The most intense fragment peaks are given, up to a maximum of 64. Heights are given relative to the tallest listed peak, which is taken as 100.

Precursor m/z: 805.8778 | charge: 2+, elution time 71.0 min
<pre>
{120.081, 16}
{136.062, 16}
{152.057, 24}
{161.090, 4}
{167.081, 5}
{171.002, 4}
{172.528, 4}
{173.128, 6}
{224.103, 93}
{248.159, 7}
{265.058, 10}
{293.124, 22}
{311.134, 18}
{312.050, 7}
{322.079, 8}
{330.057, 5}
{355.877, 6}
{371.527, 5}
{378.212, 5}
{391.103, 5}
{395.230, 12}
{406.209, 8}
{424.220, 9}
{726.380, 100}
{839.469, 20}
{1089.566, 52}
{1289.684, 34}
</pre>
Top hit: S(+79.97)PGSISYLPSFFTK
Posterior probability: 99%
PTMs: phosphorylation on S1
Mass error: -1.2 ppm
Bonds covered: 7 of 13
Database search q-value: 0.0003
Species: Homo sapiens
Residues whose order the peaks leave open: S1-P2, S4-I5, S6-Y7, P9-F11, T13-K14
Fragment matches: immonium F 120.08; b2-H3PO4 167.08; b3-H3PO4 224.10; y2 248.16; b2 265.06; b4-H3PO4 311.13; b3 322.08; b4-H2O 391.10; y3 395.23; b5-H3PO4 424.22; y6 726.38; y7 839.47; y9 1089.57; y11 1289.68

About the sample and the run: Derived from Homo sapiens. Conditions of this sample: material: cancer cell line. Proteins were proteolysed with trypsin. The experiment used Q Exactive Plus as its mass spectrometer.